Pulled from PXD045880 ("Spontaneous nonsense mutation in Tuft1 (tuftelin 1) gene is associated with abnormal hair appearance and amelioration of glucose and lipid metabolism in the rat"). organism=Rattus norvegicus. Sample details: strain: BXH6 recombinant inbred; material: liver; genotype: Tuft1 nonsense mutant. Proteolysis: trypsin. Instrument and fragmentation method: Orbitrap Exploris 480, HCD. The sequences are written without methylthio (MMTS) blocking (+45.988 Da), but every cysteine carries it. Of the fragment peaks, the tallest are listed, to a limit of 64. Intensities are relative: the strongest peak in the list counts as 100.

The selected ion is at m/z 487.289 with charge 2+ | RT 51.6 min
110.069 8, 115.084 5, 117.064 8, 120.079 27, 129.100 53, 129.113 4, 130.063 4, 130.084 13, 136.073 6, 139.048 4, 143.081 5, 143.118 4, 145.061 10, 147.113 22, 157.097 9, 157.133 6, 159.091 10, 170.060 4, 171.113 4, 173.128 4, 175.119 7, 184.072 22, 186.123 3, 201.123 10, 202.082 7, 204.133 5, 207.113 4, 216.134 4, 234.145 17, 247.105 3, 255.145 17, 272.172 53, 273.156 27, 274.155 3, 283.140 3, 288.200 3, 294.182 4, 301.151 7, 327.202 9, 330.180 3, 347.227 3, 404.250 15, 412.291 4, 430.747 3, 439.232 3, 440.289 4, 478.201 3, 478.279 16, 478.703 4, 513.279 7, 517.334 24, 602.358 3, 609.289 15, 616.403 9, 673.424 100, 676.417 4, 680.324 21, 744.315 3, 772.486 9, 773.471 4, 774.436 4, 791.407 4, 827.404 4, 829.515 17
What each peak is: 147.11 [y1], 234.15 [y2], 347.23 [y3], 404.25 [y4], 517.33 [y5], 616.40 [y6], 673.42 [y7], 772.49 [y8], 829.52 [y9], 145.06 [b2], 202.08 [b3], 301.15 [b4], 130.08 [y1-NH3], 216.13 [y2-H2O], 184.07 [b3-H2O], 283.14 [b4-H2O], 439.23 [b6-H2O], 117.06 [a2], 273.16 [a4], 478.28 [precursor-H2O^2], 143.12 [internal LG-CO], 157.10 [internal GV], 171.11 [internal LG], 173.13 [internal IS-CO], 201.12 [internal IS], 327.20 [internal GVLG]
Putative peptide: GSGVGVLGISK
Probability: 99%
Modifications: none | Calculated mass: 972.5604 Da | Matched intensity: 53% | Backbone bonds with an ion: 9 of 10 | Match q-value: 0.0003 | Protein match: RCG20886 (Acot3, A6JDS8) | Species: Rattus norvegicus | Measured neutral mass: 972.563 Da | Order not fixed by the main ion series: G1-S2